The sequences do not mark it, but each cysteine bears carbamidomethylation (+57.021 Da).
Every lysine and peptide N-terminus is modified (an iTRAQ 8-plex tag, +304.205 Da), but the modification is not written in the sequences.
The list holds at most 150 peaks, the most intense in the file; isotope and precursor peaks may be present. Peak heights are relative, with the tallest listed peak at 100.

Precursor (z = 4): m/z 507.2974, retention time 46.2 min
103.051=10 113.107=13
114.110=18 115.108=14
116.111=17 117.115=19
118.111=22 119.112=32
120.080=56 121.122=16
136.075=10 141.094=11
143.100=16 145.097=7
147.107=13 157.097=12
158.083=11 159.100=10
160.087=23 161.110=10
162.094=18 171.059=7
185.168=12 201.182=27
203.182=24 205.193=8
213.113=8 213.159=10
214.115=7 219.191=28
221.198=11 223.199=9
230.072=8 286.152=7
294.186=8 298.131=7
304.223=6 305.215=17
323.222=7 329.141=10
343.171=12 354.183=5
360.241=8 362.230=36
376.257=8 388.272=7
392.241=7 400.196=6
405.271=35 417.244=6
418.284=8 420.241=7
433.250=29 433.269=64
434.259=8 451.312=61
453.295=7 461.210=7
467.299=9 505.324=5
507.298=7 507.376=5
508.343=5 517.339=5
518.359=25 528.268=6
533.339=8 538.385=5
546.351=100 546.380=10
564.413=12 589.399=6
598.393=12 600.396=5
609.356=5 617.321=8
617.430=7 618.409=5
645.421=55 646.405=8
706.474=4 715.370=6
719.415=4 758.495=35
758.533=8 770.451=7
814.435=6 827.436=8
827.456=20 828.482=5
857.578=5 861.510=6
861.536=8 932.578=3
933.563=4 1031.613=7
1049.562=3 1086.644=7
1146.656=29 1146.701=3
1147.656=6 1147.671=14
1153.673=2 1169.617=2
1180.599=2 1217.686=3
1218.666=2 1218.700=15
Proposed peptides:
#1 GALVIVNDLGGDFK - almost certain
Mods: only the fixed ones
Precursor error: -5.7 ppm
Share of listed intensity explained: 43%
Backbone bonds with an ion: 10 of 13
Protein's organism: Mus musculus
Observed mass: 2025.160 Da
Annotation: {"113.107": "reporter", "114.110": "reporter", "115.108": "reporter", "116.111": "reporter", "117.115": "reporter", "118.111": "reporter", "119.112": "reporter", "121.122": "reporter", "362.230": "b1", "405.271": "a2", "433.269": "b2", "451.312": "y1", "507.298": "precursor^4+", "518.359": "a3", "546.351": "b3", "598.393": "y2", "617.430": "a4", "645.421": "b4", "758.495": "b5", "827.456": "y5", "857.578": "b6", "1086.644": "b8", "1169.617": "y8"}

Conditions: Sample from Mus musculus. Sample details: material: cultured fibroblast cells; time: 24 h treatment; medium: DMEM with 10% fetal bovine serum; mixed in run: normal NIH-3T3 and Ras-transformed NIH-3T3 cells treated with vehicle (DMSO), geldanamycin, PU-H71 or pochoxime A. The protein sample was treated with trypsin for digestion. Data acquired on TripleTOF 5600.